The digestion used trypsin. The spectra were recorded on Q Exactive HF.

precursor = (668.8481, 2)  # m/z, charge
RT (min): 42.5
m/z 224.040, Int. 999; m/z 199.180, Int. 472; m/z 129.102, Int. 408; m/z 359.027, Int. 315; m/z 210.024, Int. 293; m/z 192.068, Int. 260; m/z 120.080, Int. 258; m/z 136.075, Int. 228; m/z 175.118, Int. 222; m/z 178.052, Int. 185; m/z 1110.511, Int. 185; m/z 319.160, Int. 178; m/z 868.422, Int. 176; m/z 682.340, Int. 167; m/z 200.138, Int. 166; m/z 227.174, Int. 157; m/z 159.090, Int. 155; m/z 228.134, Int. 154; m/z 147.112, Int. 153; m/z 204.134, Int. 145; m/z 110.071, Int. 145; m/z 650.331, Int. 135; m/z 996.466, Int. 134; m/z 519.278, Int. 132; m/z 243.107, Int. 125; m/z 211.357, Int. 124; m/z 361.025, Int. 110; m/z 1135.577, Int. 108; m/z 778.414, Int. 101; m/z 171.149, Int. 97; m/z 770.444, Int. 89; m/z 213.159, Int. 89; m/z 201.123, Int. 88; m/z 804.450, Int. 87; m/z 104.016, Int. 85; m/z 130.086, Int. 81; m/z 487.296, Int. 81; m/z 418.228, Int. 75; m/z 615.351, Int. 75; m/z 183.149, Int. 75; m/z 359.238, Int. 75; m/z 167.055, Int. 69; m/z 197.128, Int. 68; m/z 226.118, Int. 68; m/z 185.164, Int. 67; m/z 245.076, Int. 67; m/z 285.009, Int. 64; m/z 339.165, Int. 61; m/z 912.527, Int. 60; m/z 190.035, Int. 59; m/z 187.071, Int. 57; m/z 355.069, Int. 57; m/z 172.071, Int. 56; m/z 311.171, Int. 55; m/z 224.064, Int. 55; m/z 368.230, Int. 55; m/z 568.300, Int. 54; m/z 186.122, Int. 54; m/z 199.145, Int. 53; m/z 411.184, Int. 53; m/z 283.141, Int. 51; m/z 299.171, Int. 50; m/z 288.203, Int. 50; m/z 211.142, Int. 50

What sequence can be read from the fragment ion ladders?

With m/z 668.8481 and charge 2+, the precursor has a neutral mass of 1335.682 Da.

y ladder, starting at 19.018 for water plus a proton, read from the C-terminus:
y1 147.112: +128.094 = K
y2 204.134: +57.022 = G
y3 319.160: +115.026 = D
y4 418.228: +99.068 = V
y5 519.278: +101.050 = T
y6 682.340: +163.062 = Y
y7 868.422: +186.082 = W
y? 996.466: +128.044 = a gap consistent with Q, or A + G
y? 1110.511: +114.045 = N
Delta mass, final y ion to intact peptide (MH+): 226.18 = maybe L/I + L/I

Putting the steps together: <226.18>N<128.044>WYTVDGK. This is not a full sequence.

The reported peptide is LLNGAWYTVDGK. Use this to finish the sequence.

Gap 226.18 -> LL (226.168)
Gap 128.044 -> GA (128.059)
Total: 1335.682 Da calculated, 1335.682 Da from the precursor.

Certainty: 0.99
Assignments: y1 (147.112); y2 (204.134); y3 (319.160); y4 (418.228); y5 (519.278); y6 (682.340); y7 (868.422); y9 (996.466); y10 (1110.511); b2 (227.174); y1-H2O (129.102); y1-NH3 (130.086); y2-H2O (186.122); a2 (199.180); int. NGA (243.107); immonium Y (136.075); immonium W (159.090)